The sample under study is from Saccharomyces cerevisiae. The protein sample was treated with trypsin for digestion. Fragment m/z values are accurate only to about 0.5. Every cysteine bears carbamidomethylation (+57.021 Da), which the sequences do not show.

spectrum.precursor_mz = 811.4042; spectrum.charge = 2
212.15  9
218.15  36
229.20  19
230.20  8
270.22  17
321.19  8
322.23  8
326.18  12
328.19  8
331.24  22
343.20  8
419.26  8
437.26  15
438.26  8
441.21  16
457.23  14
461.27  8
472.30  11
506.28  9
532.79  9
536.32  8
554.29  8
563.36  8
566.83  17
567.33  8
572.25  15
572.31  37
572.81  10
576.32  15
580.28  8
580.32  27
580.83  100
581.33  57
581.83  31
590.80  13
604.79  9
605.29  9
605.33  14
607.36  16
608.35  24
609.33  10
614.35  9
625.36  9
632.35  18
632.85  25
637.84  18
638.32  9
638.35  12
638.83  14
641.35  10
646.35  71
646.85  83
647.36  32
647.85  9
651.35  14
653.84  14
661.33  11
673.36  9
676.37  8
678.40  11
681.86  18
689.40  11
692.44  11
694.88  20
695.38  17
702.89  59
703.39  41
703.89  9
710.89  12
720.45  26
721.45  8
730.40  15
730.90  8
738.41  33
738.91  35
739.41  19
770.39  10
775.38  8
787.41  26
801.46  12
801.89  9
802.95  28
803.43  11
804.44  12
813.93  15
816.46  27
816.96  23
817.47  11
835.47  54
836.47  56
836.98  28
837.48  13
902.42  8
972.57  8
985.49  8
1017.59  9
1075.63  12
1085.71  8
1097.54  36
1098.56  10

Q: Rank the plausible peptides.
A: LAHDLGLDPNNMIAQ
Confidence in the match: very strong
Alternative assignments: none

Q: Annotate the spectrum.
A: 218.15 -> y2, 322.23 -> b3, 331.24 -> y3, 419.26 -> b4-H2O, 437.26 -> b4, 576.32 -> y5, 580.83 -> b11²⁺, 607.36 -> b6, 646.35 -> b12²⁺, 673.36 -> y6-NH3, 702.89 -> b13²⁺, 720.45 -> b7, 721.45 -> b7 isotope, 738.41 -> b14²⁺, 770.39 -> y7-NH3, 787.41 -> y7, 835.47 -> b8, 902.42 -> y8

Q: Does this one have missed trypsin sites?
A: No site was missed.

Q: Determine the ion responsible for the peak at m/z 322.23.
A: The peak at m/z 322.23 belongs to b3, i.e. the first 3 residues (LAH), charge 1+.

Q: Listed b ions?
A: b3, b4, b6, b7, b8, b11, b12, b13 and b14.

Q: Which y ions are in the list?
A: y2, y3, y5, y7 and y8.